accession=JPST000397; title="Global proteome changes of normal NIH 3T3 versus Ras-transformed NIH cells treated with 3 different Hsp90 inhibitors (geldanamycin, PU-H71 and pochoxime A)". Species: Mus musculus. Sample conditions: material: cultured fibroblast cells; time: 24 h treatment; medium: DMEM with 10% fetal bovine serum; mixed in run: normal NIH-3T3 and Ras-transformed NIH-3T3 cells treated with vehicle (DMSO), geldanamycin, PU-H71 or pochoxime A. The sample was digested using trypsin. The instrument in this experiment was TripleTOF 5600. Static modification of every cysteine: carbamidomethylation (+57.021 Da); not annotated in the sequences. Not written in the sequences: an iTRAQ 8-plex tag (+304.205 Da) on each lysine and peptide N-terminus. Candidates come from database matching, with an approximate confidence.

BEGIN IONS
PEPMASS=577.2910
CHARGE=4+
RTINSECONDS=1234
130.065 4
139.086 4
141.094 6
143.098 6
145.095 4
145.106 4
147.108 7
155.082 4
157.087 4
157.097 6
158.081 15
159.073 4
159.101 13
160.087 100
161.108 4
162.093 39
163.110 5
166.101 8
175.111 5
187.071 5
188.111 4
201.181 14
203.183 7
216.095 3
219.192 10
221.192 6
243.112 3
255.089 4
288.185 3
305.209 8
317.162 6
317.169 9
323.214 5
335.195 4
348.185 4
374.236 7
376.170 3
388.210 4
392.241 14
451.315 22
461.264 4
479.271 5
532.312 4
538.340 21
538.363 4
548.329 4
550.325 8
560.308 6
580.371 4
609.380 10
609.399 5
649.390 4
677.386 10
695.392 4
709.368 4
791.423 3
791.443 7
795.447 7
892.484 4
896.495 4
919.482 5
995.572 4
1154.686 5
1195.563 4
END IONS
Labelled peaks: 451.32: y(1), 538.34: y(2), 392.24: b(1), 677.39: b(3), 609.38: y(3), 550.33: a(2), 305.21: intact tag, 795.45: y(5), 791.44: b(4), 560.31: b(2)-H2O, 919.48: b(5), 896.50: y(6), 649.39: a(3), 1195.56: b(7)
Candidate peptides:
1. SWVNQM[Oxidation]ESQTGEASK: 99%
Mods: oxidation on M6 | Monoisotopic mass: 2305.1470 Da | Error: -5.2 ppm | Protein: Ras GTPase-activating-like protein IQGAP1 (Iqgap1, Q9JKF1) | Protein's organism: Mus musculus